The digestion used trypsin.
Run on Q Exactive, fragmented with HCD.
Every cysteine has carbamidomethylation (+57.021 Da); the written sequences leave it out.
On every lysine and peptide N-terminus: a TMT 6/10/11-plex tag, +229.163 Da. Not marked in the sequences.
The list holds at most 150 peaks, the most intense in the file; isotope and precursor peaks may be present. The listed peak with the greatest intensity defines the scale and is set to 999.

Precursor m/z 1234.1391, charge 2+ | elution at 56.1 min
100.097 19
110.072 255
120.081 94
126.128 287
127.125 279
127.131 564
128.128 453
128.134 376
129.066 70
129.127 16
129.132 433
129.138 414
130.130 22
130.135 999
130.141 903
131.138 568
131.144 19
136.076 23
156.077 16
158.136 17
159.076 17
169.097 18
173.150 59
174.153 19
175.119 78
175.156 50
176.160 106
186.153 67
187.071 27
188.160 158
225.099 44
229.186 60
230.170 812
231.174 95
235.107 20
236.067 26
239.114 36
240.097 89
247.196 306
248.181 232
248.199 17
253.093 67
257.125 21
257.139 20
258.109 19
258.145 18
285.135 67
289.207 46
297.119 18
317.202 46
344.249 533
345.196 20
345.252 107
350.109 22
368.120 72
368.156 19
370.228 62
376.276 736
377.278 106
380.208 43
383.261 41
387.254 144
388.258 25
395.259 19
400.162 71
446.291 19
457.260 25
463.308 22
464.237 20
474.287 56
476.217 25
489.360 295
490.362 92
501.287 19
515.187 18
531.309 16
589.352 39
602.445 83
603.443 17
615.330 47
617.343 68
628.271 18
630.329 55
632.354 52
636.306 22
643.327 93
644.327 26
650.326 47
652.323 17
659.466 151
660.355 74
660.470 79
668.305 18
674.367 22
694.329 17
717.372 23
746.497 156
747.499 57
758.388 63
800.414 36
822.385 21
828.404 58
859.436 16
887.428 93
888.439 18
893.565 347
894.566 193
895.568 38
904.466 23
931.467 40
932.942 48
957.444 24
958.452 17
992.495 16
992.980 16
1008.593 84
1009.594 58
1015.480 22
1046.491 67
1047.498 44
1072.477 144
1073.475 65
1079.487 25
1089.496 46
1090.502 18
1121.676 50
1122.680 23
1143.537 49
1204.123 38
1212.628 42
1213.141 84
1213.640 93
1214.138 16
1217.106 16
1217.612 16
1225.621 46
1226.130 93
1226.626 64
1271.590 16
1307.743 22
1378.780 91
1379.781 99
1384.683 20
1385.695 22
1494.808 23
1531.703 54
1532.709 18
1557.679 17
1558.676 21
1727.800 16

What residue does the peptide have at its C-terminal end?
K, lysine.

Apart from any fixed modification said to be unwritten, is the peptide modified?
Yes: citrullination on R1.

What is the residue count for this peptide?
19 residues in total.

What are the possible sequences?
R(cit)SGEGQEDAGELDFSGLLK
Assignment confidence: very likely, 90%
Other possibilities: none close

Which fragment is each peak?
reporter	130.135
reporter	130.141
intact tag	230.170
y1	376.276
reporter	131.138
reporter	127.131
reporter	128.128
reporter	129.132
reporter	129.138
reporter	128.134
y6	893.565
y2	489.360
reporter	126.128
reporter	127.125
y6 M+1	894.566
y5	746.497
y4	659.466
b1	387.254
b8-17	1072.477
y1 M+1	377.278
y11 M+1	1379.781
intact tag M+1	231.174
immonium F	120.081
parent-17^2 M+1	1226.130
b4-17	643.327
y2 M+1	490.362
y11	1378.780
internal AGE-18	240.097
y7	1008.593
y3	602.445
y4 M+1	660.470
b4	660.355
b8-17 M+1	1073.475
parent-17^2 M+2	1226.626
y7 M+1	1009.594
b6-17	828.404
y5 M+1	747.499
b2	474.287
a4	632.354
y8	1121.676
b8	1089.496
parent-17^2	1225.621
y6 M+2	895.568
b4-17 M+1	644.327
b1 M+1	388.258
b2-17	457.260
b7-17	957.444
y15^2	904.466
y8 M+1	1122.680
b5	717.372
reporter	130.130
y10	1307.743
b13-17 M+1	1558.676
a2	446.291
reporter	131.144
internal AGE	258.109
b8 M+1	1090.502
internal SGL	258.145
b7-17 M+1	958.452
b13-17	1557.679
y3 M+1	603.443
b3	531.309
reporter	129.127